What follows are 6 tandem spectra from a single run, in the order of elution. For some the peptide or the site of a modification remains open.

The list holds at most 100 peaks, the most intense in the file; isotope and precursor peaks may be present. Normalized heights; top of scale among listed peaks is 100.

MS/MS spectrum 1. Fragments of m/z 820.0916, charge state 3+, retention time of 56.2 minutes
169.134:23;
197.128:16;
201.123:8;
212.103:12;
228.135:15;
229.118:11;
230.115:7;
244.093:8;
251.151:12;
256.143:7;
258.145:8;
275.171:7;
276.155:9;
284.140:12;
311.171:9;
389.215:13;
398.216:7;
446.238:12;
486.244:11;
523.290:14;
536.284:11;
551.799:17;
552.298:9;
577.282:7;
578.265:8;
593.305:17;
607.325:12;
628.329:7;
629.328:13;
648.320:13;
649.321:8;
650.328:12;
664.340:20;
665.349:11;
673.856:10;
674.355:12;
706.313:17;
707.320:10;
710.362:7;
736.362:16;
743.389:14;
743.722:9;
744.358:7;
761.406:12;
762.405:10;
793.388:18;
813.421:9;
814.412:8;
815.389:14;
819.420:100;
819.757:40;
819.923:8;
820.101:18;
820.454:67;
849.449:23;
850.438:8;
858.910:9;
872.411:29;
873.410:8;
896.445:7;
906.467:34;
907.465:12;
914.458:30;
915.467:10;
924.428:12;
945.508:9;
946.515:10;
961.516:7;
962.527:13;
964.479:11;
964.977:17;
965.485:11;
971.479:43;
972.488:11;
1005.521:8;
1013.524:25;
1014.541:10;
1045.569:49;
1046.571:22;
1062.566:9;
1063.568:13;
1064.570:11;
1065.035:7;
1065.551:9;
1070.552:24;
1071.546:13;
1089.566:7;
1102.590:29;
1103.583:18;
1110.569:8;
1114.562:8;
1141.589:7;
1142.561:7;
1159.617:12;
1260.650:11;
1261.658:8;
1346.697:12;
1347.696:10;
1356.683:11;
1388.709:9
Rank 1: [+57.0215]-KSNLEDQVVQTNPVLEAFGNAK, 0.55 or K[+57.0215]SNLEDQVVQTNPVLEAFGNAK, 0.05
Fragment ions (best match):
m/z 389.215: y4
m/z 536.284: y5 +F
m/z 607.325: y6 +A
m/z 736.362: y7 +E
m/z 849.449: y8 +L
m/z 1045.569: y10 +PV
m/z 523.290: y10²⁺
m/z 1159.617: y11 +N
m/z 1260.650: y12 +T
m/z 1388.709: y13 +Q
m/z 629.328: b5
m/z 744.358: b6 +D
m/z 872.411: b7 +Q
m/z 971.479: b8 +V
m/z 486.244: b8²⁺
m/z 1070.552: b9 +V
m/z 650.328: b11²⁺ +QT
m/z 201.123: y2-NH3
m/z 1141.589: y11-H2O
m/z 906.467: y17-H2O²⁺
m/z 311.171: int(NPV)
m/z 873.410: b7 M+1
m/z 972.488: b8 M+1
m/z 1046.571: y10 M+1
m/z 1261.658: y12 M+1

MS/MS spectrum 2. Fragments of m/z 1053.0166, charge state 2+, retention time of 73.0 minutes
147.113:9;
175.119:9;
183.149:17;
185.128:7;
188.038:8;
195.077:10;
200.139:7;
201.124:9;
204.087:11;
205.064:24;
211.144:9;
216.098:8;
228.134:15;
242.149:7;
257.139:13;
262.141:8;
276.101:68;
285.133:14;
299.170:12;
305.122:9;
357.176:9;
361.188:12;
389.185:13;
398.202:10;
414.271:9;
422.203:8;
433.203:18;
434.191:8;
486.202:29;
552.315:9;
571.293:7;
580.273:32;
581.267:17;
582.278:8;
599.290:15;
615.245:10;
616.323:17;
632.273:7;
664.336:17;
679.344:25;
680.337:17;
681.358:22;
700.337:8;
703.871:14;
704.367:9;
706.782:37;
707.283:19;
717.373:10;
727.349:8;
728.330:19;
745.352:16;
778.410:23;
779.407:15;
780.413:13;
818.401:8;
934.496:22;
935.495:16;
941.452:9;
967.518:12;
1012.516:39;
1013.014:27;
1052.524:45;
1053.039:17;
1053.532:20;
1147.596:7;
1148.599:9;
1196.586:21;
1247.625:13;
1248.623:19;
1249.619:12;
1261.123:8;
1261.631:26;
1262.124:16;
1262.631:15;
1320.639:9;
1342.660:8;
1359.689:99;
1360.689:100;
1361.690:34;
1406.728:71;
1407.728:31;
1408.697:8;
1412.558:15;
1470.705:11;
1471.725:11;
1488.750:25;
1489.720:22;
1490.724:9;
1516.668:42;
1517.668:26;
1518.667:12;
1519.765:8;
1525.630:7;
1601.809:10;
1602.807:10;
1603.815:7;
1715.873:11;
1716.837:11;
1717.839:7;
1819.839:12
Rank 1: GM[+15.9949]ALNLEPDN[+0.9840]VGVVVFGNDK, 0.70 or GM[+15.9949]ALNLEPDNVGVVVFGNDK selected as M+1, 0.30
Fragment ions (best match):
m/z 147.113: y1 +K
m/z 262.141: y2 +D
m/z 433.203: y4 +GN
m/z 580.273: y5 +F
m/z 679.344: y6 +V
m/z 778.410: y7 +V
m/z 934.496: y9 +GV
m/z 1148.599: y11 +N[+0.9840]V
m/z 1360.689: y13 +PD
m/z 1489.720: y14 +E
m/z 1716.837: y16 +NL
m/z 205.064: b2 +GM[+15.9949]
m/z 276.101: b3 +A
m/z 389.185: b4 +L
m/z 616.323: b6 +NL
m/z 745.352: b7 +E
m/z 1342.660: y13-H2O
m/z 1471.725: y14-H2O
m/z 486.202: b5-NH3
m/z 552.315: b6-CH4SO
m/z 599.290: b6-NH3
m/z 681.358: b7-CH4SO
m/z 727.349: b7-H2O
m/z 728.330: b7-NH3
m/z 1408.697: b14-H2O
m/z 361.188: a4
m/z 299.170: int(ALN)
m/z 357.176: int(NLE)
m/z 779.407: y7 M+1
m/z 780.413: y7 M+2
m/z 935.495: y9 M+1
m/z 1361.690: y13 M+1
m/z 1490.724: y14 M+1
m/z 1717.839: y16 M+1

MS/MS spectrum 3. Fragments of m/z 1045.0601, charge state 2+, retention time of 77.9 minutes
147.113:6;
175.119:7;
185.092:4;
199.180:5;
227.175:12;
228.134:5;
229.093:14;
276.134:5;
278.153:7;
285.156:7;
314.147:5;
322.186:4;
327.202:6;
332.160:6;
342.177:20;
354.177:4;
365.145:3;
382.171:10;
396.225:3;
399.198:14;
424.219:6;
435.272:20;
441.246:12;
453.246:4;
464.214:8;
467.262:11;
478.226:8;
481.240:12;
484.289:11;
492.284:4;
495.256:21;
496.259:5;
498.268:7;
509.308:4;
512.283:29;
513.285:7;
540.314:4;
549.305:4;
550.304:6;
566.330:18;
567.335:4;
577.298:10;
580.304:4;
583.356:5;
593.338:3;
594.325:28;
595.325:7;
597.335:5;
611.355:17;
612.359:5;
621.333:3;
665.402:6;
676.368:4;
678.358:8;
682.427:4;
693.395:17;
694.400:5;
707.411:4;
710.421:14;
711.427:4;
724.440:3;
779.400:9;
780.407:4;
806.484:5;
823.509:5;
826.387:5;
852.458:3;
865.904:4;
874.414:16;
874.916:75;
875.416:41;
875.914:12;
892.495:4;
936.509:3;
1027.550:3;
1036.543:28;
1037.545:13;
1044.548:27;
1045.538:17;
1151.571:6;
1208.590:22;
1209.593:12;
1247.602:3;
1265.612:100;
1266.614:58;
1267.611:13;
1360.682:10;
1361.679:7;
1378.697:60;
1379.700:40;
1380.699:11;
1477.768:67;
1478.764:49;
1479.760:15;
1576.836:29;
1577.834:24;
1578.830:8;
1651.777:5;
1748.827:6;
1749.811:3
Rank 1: GINNLVVIGGDGSLTGADLFR selected as M+1, 0.99
Fragment ions:
m/z 175.119: y1 +R
m/z 322.186: y2 +F
m/z 435.272: y3 +L
m/z 550.304: y4 +D
m/z 621.333: y5 +A
m/z 678.358: y6 +G
m/z 779.400: y7 +T
m/z 892.495: y8 +L
m/z 1036.543: y10 +GS
m/z 1151.571: y11 +D
m/z 1208.590: y12 +G
m/z 1265.612: y13 +G
m/z 1378.697: y14 +I
m/z 1477.768: y15 +V
m/z 1576.836: y16 +V
m/z 285.156: b3 +GIN
m/z 399.198: b4 +N
m/z 512.283: b5 +L
m/z 611.355: b6 +V
m/z 710.421: b7 +V
m/z 823.509: b8 +I
m/z 1247.602: y13-H2O
m/z 1360.682: y14-H2O
m/z 382.171: b4-NH3
m/z 495.256: b5-NH3
m/z 593.338: b6-H2O
m/z 594.325: b6-NH3
m/z 693.395: b7-NH3
m/z 806.484: b8-NH3
m/z 484.289: a5
m/z 583.356: a6
m/z 682.427: a7
m/z 228.134: int(IN)
m/z 229.093: int(NN)
m/z 327.202: int(NLV)
m/z 342.177: int(INN)
m/z 441.246: int(NNLV)
m/z 496.259: b5-NH3 M+1
m/z 513.285: b5 M+1
m/z 595.325: b6-NH3 M+1
m/z 612.359: b6 M+1
m/z 694.400: b7-NH3 M+1
m/z 711.427: b7 M+1
m/z 780.407: y7 M+1
m/z 1037.545: y10 M+1
m/z 1209.593: y12 M+1
m/z 1266.614: y13 M+1
m/z 1267.611: y13 M+2
m/z 1361.679: y14-H2O M+1
m/z 1379.700: y14 M+1
m/z 1380.699: y14 M+2
m/z 1478.764: y15 M+1
m/z 1479.760: y15 M+2
m/z 1577.834: y16 M+1
m/z 1578.830: y16 M+2

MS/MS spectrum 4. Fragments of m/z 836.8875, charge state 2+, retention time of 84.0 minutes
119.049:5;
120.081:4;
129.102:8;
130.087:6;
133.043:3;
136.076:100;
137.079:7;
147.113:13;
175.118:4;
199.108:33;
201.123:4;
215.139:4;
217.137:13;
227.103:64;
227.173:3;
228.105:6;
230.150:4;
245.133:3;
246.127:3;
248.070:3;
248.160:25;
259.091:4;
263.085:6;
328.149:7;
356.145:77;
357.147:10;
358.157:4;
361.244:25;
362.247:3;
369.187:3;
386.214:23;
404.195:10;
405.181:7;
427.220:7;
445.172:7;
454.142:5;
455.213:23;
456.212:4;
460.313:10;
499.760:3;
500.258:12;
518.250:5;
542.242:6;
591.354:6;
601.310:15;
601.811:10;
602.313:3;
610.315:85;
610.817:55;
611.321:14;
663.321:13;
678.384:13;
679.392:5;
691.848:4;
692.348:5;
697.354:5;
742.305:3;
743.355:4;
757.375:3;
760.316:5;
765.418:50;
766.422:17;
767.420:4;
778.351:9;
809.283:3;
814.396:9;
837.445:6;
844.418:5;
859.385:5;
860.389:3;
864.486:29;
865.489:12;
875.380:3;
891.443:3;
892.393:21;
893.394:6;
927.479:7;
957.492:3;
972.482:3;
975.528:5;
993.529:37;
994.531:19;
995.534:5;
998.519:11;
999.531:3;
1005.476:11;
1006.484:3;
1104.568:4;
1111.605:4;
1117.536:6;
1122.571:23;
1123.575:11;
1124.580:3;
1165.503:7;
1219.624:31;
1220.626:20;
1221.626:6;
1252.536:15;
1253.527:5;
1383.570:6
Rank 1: C[+39.9949]FYPEEVSSMVLTK, 0.75
Fragment ions:
m/z 147.113: y1 +K
m/z 248.160: y2 +T
m/z 361.244: y3 +L
m/z 460.313: y4 +V
m/z 591.354: y5 +M
m/z 678.384: y6 +S
m/z 765.418: y7 +S
m/z 864.486: y8 +V
m/z 993.529: y9 +E
m/z 1122.571: y10 +E
m/z 1219.624: y11 +P
m/z 610.315: y11²⁺
m/z 691.848: y12²⁺ +Y
m/z 454.142: b3 +C[+39.9949]FY
m/z 809.283: b6 +PEE
m/z 129.102: y1-H2O
m/z 130.087: y1-NH3
m/z 230.150: y2-H2O
m/z 1104.568: y10-H2O
m/z 601.310: y11-H2O²⁺
m/z 263.085: a2
m/z 199.108: int(PE-CO)
m/z 215.139: int(LT)
m/z 227.103: int(PE)
m/z 259.091: int(EE)
m/z 356.145: int(PEE)
m/z 405.181: int(VSSM)
m/z 455.213: int(PEEV)
m/z 542.242: int(PEEVS)
m/z 120.081: F immonium
m/z 136.076: Y immonium
m/z 137.079: Y immonium M+1
m/z 228.105: int(PE) M+1
m/z 357.147: int(PEE) M+1
m/z 362.247: y3 M+1
m/z 456.212: int(PEEV) M+1
m/z 601.811: y11-H2O²⁺ M+1
m/z 602.313: y11-H2O²⁺ M+2
m/z 610.817: y11²⁺ M+1
m/z 611.321: y11²⁺ M+2
m/z 679.392: y6 M+1
m/z 692.348: y12²⁺ M+1
m/z 766.422: y7 M+1
m/z 767.420: y7 M+2
m/z 865.489: y8 M+1
m/z 994.531: y9 M+1
m/z 995.534: y9 M+2
m/z 1123.575: y10 M+1
m/z 1124.580: y10 M+2
m/z 1220.626: y11 M+1
m/z 1221.626: y11 M+2

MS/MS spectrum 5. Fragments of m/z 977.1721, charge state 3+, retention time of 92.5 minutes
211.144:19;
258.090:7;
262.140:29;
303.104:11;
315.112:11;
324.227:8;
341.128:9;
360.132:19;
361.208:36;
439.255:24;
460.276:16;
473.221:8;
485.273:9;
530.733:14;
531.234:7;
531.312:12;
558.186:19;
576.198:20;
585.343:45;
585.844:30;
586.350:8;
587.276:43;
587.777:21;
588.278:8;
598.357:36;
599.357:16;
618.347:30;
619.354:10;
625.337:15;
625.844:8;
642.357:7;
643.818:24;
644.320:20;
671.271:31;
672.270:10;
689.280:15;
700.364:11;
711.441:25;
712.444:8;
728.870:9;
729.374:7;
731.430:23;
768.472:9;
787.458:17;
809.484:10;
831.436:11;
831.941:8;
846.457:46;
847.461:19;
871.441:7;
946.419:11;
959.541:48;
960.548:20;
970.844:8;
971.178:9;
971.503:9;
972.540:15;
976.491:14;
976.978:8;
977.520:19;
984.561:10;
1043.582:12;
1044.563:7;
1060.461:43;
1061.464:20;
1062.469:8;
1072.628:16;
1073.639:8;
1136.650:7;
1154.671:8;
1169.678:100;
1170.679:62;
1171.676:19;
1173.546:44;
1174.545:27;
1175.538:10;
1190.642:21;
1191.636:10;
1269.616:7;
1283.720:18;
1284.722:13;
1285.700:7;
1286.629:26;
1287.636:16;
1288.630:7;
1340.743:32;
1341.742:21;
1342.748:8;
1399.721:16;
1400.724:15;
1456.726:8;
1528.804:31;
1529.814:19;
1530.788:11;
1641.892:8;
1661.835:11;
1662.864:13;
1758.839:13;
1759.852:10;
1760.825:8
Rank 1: [+27.9949]-M[+15.9949]EGDTIKENLLIGMGNPLLDISAVVDK, 0.45 or M[+15.9949]EGDTIK[+27.9949]ENLLIGMGNPLLDISAVVDK, 0.40 or M[+15.9949]EGDT[+27.9949]IKENLLIGMGNPLLDISAVVDK, 0.05
Fragment ions (best match):
m/z 262.140: y2 +DK
m/z 361.208: y3 +V
m/z 460.276: y4 +V
m/z 531.312: y5 +A
m/z 618.347: y6 +S
m/z 731.430: y7 +I
m/z 846.457: y8 +D
m/z 959.541: y9 +L
m/z 1072.628: y10 +L
m/z 1169.678: y11 +P
m/z 585.343: y11²⁺
m/z 1283.720: y12 +N
m/z 1340.743: y13 +G
m/z 1528.804: y15 +GM
m/z 1641.892: y16 +I
m/z 1760.825: b16
m/z 324.227: int(PLL)
m/z 360.132: int(GMGN)
m/z 439.255: int(PLLD)
m/z 485.273: int(IKEN)
m/z 585.844: y11²⁺ M+1
m/z 586.350: y11²⁺ M+2
m/z 619.354: y6 M+1
m/z 847.461: y8 M+1
m/z 960.548: y9 M+1
m/z 1073.639: y10 M+1
m/z 1170.679: y11 M+1
m/z 1171.676: y11 M+2
m/z 1284.722: y12 M+1
m/z 1341.742: y13 M+1
m/z 1342.748: y13 M+2
m/z 1529.814: y15 M+1

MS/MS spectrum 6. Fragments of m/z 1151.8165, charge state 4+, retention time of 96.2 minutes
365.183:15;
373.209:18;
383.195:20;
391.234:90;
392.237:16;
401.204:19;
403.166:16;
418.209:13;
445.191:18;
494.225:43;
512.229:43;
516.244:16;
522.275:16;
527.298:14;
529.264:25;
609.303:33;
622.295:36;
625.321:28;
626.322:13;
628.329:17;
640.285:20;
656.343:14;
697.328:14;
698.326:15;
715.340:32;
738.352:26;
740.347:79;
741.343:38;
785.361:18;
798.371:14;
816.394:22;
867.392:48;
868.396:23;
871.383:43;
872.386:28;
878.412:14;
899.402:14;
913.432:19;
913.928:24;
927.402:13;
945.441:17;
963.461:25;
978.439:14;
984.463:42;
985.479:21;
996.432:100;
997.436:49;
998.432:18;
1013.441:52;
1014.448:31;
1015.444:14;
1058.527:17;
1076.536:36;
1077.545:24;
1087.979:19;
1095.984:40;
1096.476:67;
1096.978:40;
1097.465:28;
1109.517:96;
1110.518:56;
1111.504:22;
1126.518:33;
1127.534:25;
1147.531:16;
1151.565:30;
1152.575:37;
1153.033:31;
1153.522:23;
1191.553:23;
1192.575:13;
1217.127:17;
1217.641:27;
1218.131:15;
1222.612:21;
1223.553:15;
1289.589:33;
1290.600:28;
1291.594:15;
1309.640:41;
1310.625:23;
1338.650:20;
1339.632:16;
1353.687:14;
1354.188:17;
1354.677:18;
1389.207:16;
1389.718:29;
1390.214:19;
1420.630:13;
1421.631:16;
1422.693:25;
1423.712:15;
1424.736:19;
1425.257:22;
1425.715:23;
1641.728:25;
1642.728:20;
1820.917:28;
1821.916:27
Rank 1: TEGIQWTFIDFGMDLAAC[+57.0215]IELIEKPMGILSILEEESMFPK selected as M+2, 0.99
Fragment ions:
m/z 391.234: y3 +FPK
m/z 522.275: y4 +M
m/z 609.303: y5 +S
m/z 738.352: y6 +E
m/z 867.392: y7 +E
m/z 996.432: y8 +E
m/z 1109.517: y9 +L
m/z 1222.612: y10 +I
m/z 1309.640: y11 +S
m/z 1422.693: y12 +L
m/z 1820.917: y16
m/z 1217.127: y21²⁺
m/z 1353.687: y23²⁺ +C[+57.0215]I
m/z 1389.207: y24²⁺ +A
m/z 1424.736: y25²⁺ +A
m/z 401.204: b4
m/z 529.264: b5 +Q
m/z 715.340: b6 +W
m/z 816.394: b7 +T
m/z 963.461: b8 +F
m/z 1076.536: b9 +I
m/z 1191.553: b10 +D
m/z 1338.650: b11 +F
m/z 1641.728: b14 +GMD
m/z 978.439: y8-H2O
m/z 383.195: b4-H2O
m/z 512.229: b5-NH3
m/z 697.328: b6-H2O
m/z 698.326: b6-NH3
m/z 798.371: b7-H2O
m/z 945.441: b8-H2O
m/z 1058.527: b9-H2O
m/z 373.209: a4
m/z 403.166: int(C[+57.0215]IE)
m/z 392.237: y3 M+1
m/z 868.396: y7 M+1
m/z 997.436: y8 M+1
m/z 998.432: y8 M+2
m/z 1077.545: b9 M+1
m/z 1110.518: y9 M+1
m/z 1354.188: y23²⁺ M+1
m/z 1389.718: y24²⁺ M+1
m/z 1390.214: y24²⁺ M+2
m/z 1642.728: b14 M+1
m/z 1821.916: y16 M+1

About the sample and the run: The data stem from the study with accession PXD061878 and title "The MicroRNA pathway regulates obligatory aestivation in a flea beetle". The biological source of the sample is Psylliodes chrysocephalus. Whole bodies of four females pooled, urea/thiourea extraction, chloroform/methanol precipitation, trypsin digestion in RapiGest, C18 StageTip cleanup; nano-LC reversed phase on Q Exactive HF, data-dependent top-10 HCD, label-free quantification in MaxQuant. Proteins were cut into peptides with trypsin. Frag. method: HCD.